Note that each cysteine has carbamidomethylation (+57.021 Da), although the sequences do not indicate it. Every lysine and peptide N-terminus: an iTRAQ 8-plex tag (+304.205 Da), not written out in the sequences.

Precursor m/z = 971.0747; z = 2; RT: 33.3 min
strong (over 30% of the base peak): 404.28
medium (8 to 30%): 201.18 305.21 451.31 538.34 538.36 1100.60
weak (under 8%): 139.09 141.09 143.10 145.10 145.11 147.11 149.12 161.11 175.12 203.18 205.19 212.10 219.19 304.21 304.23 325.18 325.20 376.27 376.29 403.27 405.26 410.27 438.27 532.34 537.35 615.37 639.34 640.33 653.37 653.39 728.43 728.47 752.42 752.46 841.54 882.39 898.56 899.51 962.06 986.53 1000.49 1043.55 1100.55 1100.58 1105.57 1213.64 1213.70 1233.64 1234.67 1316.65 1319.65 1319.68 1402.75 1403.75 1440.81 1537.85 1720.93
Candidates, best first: {"VPNLIGGSFVDSK": "99%"}
Chemical formula: C74[13C]14H145N21[15N]2O25; Calculated monoisotopic mass: 1940.1192 Da; Observed mass: 1940.135 Da; Stretches of unproven order: none
Identified fragments: 404.28 -> b1 | 305.21 -> whole tag | 538.36 -> y2 | 451.31 -> y1 | 376.29 -> a1 | 1537.85 -> y12 | 841.54 -> b5 | 1403.75 -> b11 | 1043.55 -> y7 | 1100.58 -> y8 | 653.37 -> y3 | 728.47 -> b4 | 438.27 -> int. PNLI | 962.06 -> prec-18^2 | 899.51 -> y5 | 986.53 -> y6 | 898.56 -> b6 | 1213.70 -> y9 | 615.37 -> b3 | 752.46 -> y4 | 1440.81 -> y11

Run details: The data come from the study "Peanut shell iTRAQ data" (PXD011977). The sample was taken from Arachis hypogaea. Sample conditions: run type: fraction series; material: shell; extract: high-pH reversed-phase peptide fraction; itraq channels: mixed treatment conditions. The peptides come from proteins digested with trypsin. Instrument: TripleTOF 5600.